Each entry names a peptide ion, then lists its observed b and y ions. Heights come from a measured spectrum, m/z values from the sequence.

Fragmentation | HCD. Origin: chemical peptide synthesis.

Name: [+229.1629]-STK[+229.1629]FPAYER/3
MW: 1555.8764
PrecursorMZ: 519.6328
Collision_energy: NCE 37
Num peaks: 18
175.12 799 y1
304.16 60 y2
317.20 80 b1
318.16 40 y5 2+
388.26 270 b3 2+
418.25 50 b2
461.79 699 b4 2+
467.22 40 y3
510.32 70 b5 2+
538.26 70 y4
545.84 999 b6 2+
570.32 70 y7 2+
620.85 120 y8 2+
627.37 310 b7 2+
635.31 410 y5
691.89 450 b8 2+
775.51 40 b3
782.38 200 y6

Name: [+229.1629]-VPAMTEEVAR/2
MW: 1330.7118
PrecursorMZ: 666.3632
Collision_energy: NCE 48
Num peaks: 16
175.12 999 y1
246.16 180 y2
329.24 759 b1
345.22 350 y3
426.29 40 b2
474.27 240 y4
497.33 260 b3
603.31 60 y5
628.37 160 b4
704.36 70 y6
729.42 60 b5
835.40 60 y7
858.46 70 b6
906.43 70 y8
987.50 40 b7
1003.49 230 y9

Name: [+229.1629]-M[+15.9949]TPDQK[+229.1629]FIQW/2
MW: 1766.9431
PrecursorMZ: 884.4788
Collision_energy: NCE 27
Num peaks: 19
333.16 60 y2
377.21 140 b1
478.25 160 b2
588.33 100 b6 2+
593.31 20 y4
661.86 240 b7 2+
690.33 350 b4
696.38 40 y9 2+
718.40 609 b8 2+
782.43 999 b9 2+
818.39 30 b5
950.57 70 y5
1078.62 509 y6
1175.65 30 b6
1193.65 30 y7
1290.70 509 y8
1322.72 40 b7
1391.75 220 y9
1435.80 60 b8

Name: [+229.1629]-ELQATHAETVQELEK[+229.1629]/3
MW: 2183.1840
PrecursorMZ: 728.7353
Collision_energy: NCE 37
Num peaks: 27
359.21 150 b1
376.28 579 y1
455.25 849 b6 2+
472.30 130 b2
490.77 569 b7 2+
505.32 430 y2
555.29 689 b8 2+
600.36 330 b3
605.82 310 b9 2+
618.40 450 y3
655.35 50 b10 2+
671.39 480 b4
719.38 60 b11 2+
747.45 430 y4
772.44 999 b5
783.90 60 b12 2+
840.44 30 b13 2+
875.50 460 y5
909.50 110 b6
974.57 210 y6
980.54 40 b7
1075.62 150 y7
1109.58 30 b8
1204.66 100 y8
1210.63 20 b9
1275.70 80 y9
1309.69 20 b10

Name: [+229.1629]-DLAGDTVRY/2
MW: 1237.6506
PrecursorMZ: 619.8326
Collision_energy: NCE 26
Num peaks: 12
182.08 20 y1
345.20 70 b1
437.25 10 y3
458.28 30 b2
529.30 150 b8 2+
538.30 999 y4
701.37 350 b5
710.35 20 y6
781.38 60 y7
802.41 90 b6
894.47 90 y8
901.48 60 b7

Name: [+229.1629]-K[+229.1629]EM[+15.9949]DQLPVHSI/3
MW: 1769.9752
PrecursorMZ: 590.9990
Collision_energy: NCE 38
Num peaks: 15
110.07 999 imm H
132.10 30 y1
219.13 80 y2
294.22 10 b1 2+
356.19 180 y3
358.74 50 b2 2+
432.26 10 b3 2+
489.77 250 b4 2+
552.31 40 y5
553.80 470 b5 2+
610.34 799 b6 2+
658.87 240 b7 2+
708.40 350 b8 2+
978.53 10 b4
1219.68 30 b6

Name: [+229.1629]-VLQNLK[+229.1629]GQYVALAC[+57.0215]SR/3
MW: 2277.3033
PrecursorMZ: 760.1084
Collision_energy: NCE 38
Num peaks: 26
175.12 815 y1
262.15 103 y2
329.24 999 b1
442.32 551 b2
493.22 172 y4
570.38 276 b3
577.89 379 b6 2+
606.30 195 y5
606.40 138 b7 2+
670.43 528 b8 2+
677.34 436 y6
684.42 356 b4
751.96 494 b9 2+
776.41 253 y7
797.51 161 b5
797.95 126 y12 2+
801.49 471 b10 2+
837.01 482 b11 2+
854.97 207 y13 2+
893.55 115 b12 2+
919.00 126 y14 2+
939.47 241 y8
975.54 253 y15 2+
1052.60 241 b15 2+
1067.53 115 y9
1124.55 344 y10

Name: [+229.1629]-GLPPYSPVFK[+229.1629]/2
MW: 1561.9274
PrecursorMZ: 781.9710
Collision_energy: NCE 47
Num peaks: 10
287.19 999 b1
376.28 280 y1
400.28 360 b2
497.33 50 b3
523.34 260 y2
622.41 50 y3
719.47 180 y4
806.50 50 y5
969.56 10 y6
1066.61 20 y7

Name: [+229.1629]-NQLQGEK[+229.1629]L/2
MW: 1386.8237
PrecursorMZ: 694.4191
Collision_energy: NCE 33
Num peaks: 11
344.21 999 b1
472.27 909 b2
489.36 739 y2
585.36 779 b3
618.40 170 y3
675.42 899 y4
713.41 529 b4
803.48 579 y5
899.48 270 b6
916.57 220 y6
1044.63 320 y7

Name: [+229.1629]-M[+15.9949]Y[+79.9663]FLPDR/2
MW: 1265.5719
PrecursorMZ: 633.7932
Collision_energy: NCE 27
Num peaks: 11
175.12 999 y1
290.15 40 y2
377.21 50 b1
387.20 480 y3
500.28 50 y4
620.24 30 b2
647.35 30 y5
767.30 60 b3
880.39 330 b4
890.38 40 y6
1092.47 300 b6

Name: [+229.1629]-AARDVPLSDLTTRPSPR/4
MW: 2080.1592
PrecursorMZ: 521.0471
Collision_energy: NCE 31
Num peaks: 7
322.19 285 b4 2+
456.26 143 y4
464.27 999 y8 2+
521.79 999 y9 2+
577.82 999 b9 2+
670.37 285 y12 2+
719.90 143 y13 2+